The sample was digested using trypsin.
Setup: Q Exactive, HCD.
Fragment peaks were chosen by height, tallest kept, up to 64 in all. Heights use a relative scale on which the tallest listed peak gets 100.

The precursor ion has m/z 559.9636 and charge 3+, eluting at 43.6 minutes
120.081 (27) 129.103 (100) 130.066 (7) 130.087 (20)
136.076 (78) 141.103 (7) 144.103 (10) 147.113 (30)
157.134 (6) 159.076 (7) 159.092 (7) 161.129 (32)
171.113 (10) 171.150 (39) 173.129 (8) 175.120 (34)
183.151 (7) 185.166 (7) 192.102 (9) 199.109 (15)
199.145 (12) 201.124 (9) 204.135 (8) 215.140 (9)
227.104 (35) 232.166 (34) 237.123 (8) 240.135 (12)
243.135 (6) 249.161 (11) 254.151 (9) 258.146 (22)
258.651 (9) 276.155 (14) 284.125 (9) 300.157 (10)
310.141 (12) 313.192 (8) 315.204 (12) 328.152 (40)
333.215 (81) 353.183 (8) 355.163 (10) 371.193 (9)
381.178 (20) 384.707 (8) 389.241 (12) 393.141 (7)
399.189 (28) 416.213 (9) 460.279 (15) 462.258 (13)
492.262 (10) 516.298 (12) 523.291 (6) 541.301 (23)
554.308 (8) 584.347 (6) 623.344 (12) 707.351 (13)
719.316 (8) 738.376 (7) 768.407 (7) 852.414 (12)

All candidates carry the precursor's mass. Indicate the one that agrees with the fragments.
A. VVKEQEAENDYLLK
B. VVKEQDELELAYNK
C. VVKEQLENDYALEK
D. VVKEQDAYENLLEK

C.

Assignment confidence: 99%
Assignments: 129.103 (y1-18), 130.087 (y1-17), 136.076 (immonium Y), 147.113 (y1), 171.150 (a2), 199.145 (b2), 258.146 (y2-18), 276.155 (y2), 353.183 (int EQL-18), 371.193 (int EQL), 389.241 (y3), 393.141 (int NDY), 460.279 (y4), 584.347 (b5), 623.344 (y5), 738.376 (y6), 852.414 (y7)